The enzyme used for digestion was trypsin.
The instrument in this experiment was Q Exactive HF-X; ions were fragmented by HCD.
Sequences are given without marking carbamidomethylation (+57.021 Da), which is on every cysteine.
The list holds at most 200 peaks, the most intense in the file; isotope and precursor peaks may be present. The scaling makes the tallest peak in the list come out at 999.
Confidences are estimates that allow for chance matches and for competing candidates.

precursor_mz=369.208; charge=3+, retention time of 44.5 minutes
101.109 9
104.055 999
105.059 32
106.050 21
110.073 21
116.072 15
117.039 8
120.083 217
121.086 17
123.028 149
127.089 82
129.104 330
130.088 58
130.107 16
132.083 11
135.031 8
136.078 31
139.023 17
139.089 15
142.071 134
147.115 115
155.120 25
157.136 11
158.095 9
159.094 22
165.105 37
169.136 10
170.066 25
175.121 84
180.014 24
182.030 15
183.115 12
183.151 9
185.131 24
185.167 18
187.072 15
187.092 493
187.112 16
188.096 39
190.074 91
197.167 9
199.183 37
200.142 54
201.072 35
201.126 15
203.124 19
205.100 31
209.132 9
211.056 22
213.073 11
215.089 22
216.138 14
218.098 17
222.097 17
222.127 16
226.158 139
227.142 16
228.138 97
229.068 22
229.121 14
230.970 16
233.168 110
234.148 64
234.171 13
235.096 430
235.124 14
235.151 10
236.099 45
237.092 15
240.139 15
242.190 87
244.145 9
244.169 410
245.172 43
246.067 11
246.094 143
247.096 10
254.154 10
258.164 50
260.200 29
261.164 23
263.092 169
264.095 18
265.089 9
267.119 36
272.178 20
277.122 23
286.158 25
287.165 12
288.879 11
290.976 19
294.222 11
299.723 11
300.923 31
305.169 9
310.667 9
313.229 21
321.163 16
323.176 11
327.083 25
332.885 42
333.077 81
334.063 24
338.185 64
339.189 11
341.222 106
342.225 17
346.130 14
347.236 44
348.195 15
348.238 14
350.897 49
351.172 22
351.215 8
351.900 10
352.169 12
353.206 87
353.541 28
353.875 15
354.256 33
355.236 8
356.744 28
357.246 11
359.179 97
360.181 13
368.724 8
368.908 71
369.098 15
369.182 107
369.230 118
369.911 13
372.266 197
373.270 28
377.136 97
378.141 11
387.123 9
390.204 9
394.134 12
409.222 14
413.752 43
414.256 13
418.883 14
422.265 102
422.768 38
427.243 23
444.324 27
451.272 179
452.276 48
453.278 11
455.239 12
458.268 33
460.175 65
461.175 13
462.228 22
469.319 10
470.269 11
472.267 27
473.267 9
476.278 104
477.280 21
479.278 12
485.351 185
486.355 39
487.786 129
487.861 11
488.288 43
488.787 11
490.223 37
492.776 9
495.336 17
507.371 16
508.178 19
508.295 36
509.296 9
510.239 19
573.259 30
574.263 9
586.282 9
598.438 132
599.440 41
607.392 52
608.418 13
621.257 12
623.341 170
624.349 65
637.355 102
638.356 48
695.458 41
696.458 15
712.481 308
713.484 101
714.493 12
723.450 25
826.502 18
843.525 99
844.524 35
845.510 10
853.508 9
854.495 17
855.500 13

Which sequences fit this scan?
MMMNLLKPK
Match probability: 99%

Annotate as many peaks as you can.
{"147.12": "y1", "244.17": "y2", "372.27": "y3", "485.35": "y4", "598.44": "y5", "299.72": "y5 2+", "712.48": "y6", "356.74": "y6 2+", "843.53": "y7", "422.27": "y7 2+", "487.79": "y8 2+", "263.09": "b2", "394.13": "b3", "508.18": "b4", "129.10": "y1-H2O", "130.09": "y1-NH3", "226.16": "y2-H2O", "227.14": "y2-NH3", "354.26": "y3-H2O", "355.24": "y3-NH3", "695.46": "y6-NH3", "826.50": "y7-NH3", "413.75": "y7-NH3 2+", "479.28": "y8-NH3 2+", "235.10": "a2", "200.14": "internal-NL-CO", "218.10": "internal-MN-CO", "228.14": "internal-NL", "242.19": "internal-LK", "246.09": "internal-MN", "341.22": "internal-NLL", "359.18": "internal-MNL", "377.14": "internal-MMN", "469.32": "internal-NLLK", "472.27": "internal-MNLL", "490.22": "internal-MMNL", "101.11": "imm. K", "104.06": "imm. M", "105.06": "imm. M 13C", "130.11": "y1-H2O 13C", "236.10": "a2 13C", "245.17": "y2 13C", "247.10": "internal-MN 13C", "264.10": "b2 13C", "342.23": "internal-NLL 13C", "357.25": "y6 2+ 13C", "360.18": "internal-MNL 13C", "373.27": "y3 13C", "378.14": "internal-MMN 13C", "414.26": "y7-NH3 2+ 13C", "422.77": "y7 2+ 13C", "473.27": "internal-MNLL 13C", "486.36": "y4 13C", "488.29": "y8 2+ 13C", "488.79": "y8 2+ 13C2", "599.44": "y5 13C", "696.46": "y6-NH3 13C", "713.48": "y6 13C", "714.49": "y6 13C2", "844.52": "y7 13C"}

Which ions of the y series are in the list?
y1, y2, y3, y4, y5, y6, y7 and y8.

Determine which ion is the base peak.
m/z 104.055 is identified as imm. M, representing the immonium ion of methionine.

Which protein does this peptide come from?
Ribonuclease J (rnjB, A0A1D2KR52, Brochothrix thermosphacta), residues 378 to 386.

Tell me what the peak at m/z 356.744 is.
Peak m/z 356.744 -> y6 2+: the last 6 residues (NLLKPK), charge 2+.